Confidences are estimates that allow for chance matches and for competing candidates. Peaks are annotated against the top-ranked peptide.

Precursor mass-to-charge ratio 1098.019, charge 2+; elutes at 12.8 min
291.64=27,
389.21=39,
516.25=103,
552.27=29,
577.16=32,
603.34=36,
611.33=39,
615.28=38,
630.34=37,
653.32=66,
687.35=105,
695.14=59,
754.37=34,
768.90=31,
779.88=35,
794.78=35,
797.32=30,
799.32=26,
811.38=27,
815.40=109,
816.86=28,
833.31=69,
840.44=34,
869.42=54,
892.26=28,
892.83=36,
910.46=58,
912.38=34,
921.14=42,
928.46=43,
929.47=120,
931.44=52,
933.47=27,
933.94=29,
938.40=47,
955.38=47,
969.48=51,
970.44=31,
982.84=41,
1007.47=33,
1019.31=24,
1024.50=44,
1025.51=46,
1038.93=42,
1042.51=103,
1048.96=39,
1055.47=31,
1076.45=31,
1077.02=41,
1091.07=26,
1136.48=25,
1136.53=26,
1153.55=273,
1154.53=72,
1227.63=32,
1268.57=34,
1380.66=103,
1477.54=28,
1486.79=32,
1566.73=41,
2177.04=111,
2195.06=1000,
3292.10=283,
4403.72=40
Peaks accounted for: 389.21 = y3+; 552.27 = y4+; 653.32 = y5+; 754.37 = y6+; 969.48 = y9+; 1153.55 = y11+; 1380.66 = y13+; 1566.73 = y15+; 933.47 = y17++; 516.25 = b4+; 815.40 = b7+; 928.46 = b8+; 1042.51 = b9+; 1136.53 = y11-NH3+; 611.33 = b5-H2O+; 910.46 = b8-H2O+; 1024.50 = b9-H2O+; 1025.51 = b9-NH3+; 2195.06 = prec+
ID: SLEWIGEINPSTGGTTYNQK
Reliability: good, 90%
Also possible: n/a
Explained intensity: 51%; Backbone bonds with an ion: 11 of 19; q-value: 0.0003; Source protein: Immunoglobulin heavy variable V1-42 (Ighv1-42, A0A0A6YY38); Protein positions: 63-82; Observed mass: 2194.023 Da

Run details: The sample material stems from Mus musculus. The sample: material: sperm; genotype: Lrrc23 knockout; extract: urea lysate, trypsin digest. Digested with trypsin. The instrument used was timsTOF Pro.